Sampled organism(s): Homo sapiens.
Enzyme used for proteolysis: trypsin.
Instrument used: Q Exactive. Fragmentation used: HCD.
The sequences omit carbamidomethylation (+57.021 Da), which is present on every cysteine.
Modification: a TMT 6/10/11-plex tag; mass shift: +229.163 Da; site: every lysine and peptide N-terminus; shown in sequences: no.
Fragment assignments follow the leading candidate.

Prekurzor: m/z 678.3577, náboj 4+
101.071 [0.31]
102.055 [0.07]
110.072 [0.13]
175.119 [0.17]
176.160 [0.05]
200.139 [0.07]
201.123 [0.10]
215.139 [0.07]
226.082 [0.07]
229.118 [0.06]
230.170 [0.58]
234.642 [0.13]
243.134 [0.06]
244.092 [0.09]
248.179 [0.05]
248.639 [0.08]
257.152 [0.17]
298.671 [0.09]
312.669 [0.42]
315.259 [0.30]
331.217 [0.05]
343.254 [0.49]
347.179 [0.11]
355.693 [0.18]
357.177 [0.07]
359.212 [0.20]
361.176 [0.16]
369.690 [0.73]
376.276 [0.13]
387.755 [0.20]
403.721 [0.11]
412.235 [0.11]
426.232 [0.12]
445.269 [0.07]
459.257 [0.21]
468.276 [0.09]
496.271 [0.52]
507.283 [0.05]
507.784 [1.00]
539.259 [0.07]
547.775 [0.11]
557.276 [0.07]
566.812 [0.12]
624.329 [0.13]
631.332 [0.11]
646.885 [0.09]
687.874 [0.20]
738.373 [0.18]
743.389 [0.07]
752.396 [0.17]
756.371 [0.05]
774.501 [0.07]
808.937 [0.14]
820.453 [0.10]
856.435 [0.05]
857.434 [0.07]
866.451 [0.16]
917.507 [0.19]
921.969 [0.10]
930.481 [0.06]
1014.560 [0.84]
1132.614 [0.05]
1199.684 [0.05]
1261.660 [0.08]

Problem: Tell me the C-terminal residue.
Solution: Arginine (R)

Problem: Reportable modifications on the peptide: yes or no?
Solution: None.

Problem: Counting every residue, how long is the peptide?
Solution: The peptide has 18 residues.

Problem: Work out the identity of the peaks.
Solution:
* 175.119 = y1+
* 331.217 = y3++
* 774.501 = y4+
* 387.755 = y4++
* 445.269 = y5++
* 1132.614 = y7+
* 566.812 = y7++
* 1261.660 = y8+
* 631.332 = y8++
* 687.874 = y9++
* 752.396 = y10++
* 808.937 = y11++
* 866.451 = y12++
* 930.481 = y13++
* 359.212 = b1+
* 496.271 = b2+
* 248.639 = b2++
* 624.329 = b3+
* 312.669 = b3++
* 738.373 = b4+
* 369.690 = b4++
* 426.232 = b5++
* 547.775 = b7++
* 743.389 = y10-H2O++
* 921.969 = y13-NH3++
* 361.176 = b4-NH3++
* 539.259 = b7-NH3++
* 468.276 = a2+
* 201.123 = internal-DL-CO
* 215.139 = internal-LE-CO
* 229.118 = internal-DL
* 243.134 = internal-LE
* 244.092 = internal-QD
* 357.177 = internal-IQD
* 101.071 = imm Q
* 102.055 = imm E
* 110.072 = imm H
* 230.170 = whole tag

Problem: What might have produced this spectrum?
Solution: EHQNIQDLEIENEDLKER
Match probability: 99%
Next best: none found

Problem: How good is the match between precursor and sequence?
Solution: Computed m/z 678.3567, giving +1.5 ppm error.

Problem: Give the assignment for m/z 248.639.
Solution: Identity of m/z 248.639: b2++ - the first 2 residues (EH), charge 2+.